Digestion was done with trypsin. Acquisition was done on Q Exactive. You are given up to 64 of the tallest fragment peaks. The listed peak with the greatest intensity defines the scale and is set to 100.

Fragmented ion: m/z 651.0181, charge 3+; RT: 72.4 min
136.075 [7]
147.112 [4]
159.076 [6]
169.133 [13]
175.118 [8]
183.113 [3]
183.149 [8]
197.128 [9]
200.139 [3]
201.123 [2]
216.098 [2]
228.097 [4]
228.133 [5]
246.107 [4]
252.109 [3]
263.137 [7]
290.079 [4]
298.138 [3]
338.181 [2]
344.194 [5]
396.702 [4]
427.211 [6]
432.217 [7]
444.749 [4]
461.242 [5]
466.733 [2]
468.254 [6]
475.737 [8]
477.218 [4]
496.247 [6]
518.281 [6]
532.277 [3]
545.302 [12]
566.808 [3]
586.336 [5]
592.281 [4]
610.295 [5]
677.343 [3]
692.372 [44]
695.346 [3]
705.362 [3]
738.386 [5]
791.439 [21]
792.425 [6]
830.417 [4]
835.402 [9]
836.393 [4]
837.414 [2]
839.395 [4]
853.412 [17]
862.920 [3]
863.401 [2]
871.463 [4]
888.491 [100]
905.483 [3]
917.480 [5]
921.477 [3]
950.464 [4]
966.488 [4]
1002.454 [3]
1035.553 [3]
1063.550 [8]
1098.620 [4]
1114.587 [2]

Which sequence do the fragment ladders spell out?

Precursor neutral mass is 1950.032 Da (m/z 651.0181, charge state 3+).

y series, read from the C-terminus, beginning at water plus a proton (19.018):
y1 175.118: +156.100 = R
y3 432.217: +257.099 = a gap that fits A + W, or C(+57.02) + P, or E + Q (order open)
y4 545.302: +113.085 = L/I
y5 692.372: +147.070 = F
y6 791.439: +99.067 = V
y7 888.491: +97.052 = P
y9 1098.620: +210.129 = a gap that fits L/I + P (order open)
Taking the last y ion from MH+ leaves 852.42 = residues not identified by this step

b series, read from the N-terminus, beginning at a proton (1.007):
b2 159.076: +158.069 = a gap that fits A + S, or G + T (order open)
b3 246.107: +87.031 = S
b5 496.247: +250.140 = a gap that fits H + L/I (order open)
b6 610.295: +114.048 = N
b7 738.386: +128.091 = K
b8 853.412: +115.026 = D
b9 950.464: +97.052 = P
b10 1063.550: +113.086 = L/I

Result: (158.069 Da)S(250.140 Da)NKDPLPVFL(257.099 Da)R, incomplete where a mass is shown. L = Leu or Ile.

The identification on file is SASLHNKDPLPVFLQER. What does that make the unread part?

158.069 = SA (calculated 158.069)
250.140 = LH (calculated 250.143)
257.099 = QE (calculated 257.101)
Peptide mass: 1950.032 Da (calculated).

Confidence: 99%
Peak labels:
159.076  b2
169.133  internal PV-CO
175.118  y1
183.113  internal SL-H2O
197.128  internal PV
201.123  internal SL
228.097  b3-H2O
246.107  b3
252.109  internal HN
338.181  internal SLH
344.194  internal PVF
427.211  b8²⁺
432.217  y3
444.749  y7²⁺
466.733  b9-H2O²⁺
468.254  a5
475.737  b9²⁺
496.247  b5
532.277  b10²⁺
545.302  y4
592.281  b6-H2O
610.295  b6
692.372  y5
738.386  b7
791.439  y6
835.402  b8-H2O
836.393  b8-NH3
853.412  b8
871.463  y7-NH3
888.491  y7
950.464  b9
1035.553  a10
1063.550  b10
1098.620  y9